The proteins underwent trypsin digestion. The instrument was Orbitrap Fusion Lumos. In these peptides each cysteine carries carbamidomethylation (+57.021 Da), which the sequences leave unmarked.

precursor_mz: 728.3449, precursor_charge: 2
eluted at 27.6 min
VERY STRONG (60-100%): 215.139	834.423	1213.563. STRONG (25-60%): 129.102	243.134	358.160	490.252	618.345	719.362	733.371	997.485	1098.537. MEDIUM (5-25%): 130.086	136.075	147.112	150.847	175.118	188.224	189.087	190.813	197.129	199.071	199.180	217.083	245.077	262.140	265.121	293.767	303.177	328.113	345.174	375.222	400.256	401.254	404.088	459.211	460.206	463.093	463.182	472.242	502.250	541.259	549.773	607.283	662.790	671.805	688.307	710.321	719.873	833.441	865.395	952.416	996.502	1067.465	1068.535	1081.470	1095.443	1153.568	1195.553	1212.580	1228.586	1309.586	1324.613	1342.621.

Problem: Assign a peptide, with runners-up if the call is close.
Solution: LEDTYTN[Deamidated]KDLDK 99%

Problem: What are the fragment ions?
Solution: 129.102 -> y1-18; 130.086 -> y1-17; 136.075 -> imm Y; 147.112 -> y1; 189.087 -> internal-DT-28; 199.071 -> internal-DT-18; 215.139 -> a2; 217.083 -> internal-DT; 243.134 -> b2; 245.077 -> internal-ED; 262.140 -> y2; 265.121 -> internal-TY; 358.160 -> b3; 375.222 -> y3; 459.211 -> b4; 460.206 -> internal-TN[Deamidated]KD; 472.242 -> y4-18; 490.252 -> y4; 541.259 -> y9-17^2; 549.773 -> y9^2; 607.283 -> y10^2; 618.345 -> y5; 662.790 -> y11-18^2; 671.805 -> y11^2; 733.371 -> y6; 834.423 -> y7; 997.485 -> y8; 1081.470 -> b9; 1098.537 -> y9; 1195.553 -> y10-18; 1213.563 -> y10; 1309.586 -> b11; 1324.613 -> y11-18; 1342.621 -> y11

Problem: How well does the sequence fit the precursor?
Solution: Calculation gives m/z 728.3461, hence an error of -1.7 ppm.

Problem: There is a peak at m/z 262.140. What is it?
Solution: The ion y2 gives the peak at m/z 262.140; it corresponds to the last 2 residues (DK), charge 1+.

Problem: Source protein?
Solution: Hydroxymethylglutaryl-CoA synthase, mitochondrial (HMGCS2, P54868), residues 343 to 354.

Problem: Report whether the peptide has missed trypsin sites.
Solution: Missed sites: 1, after K8.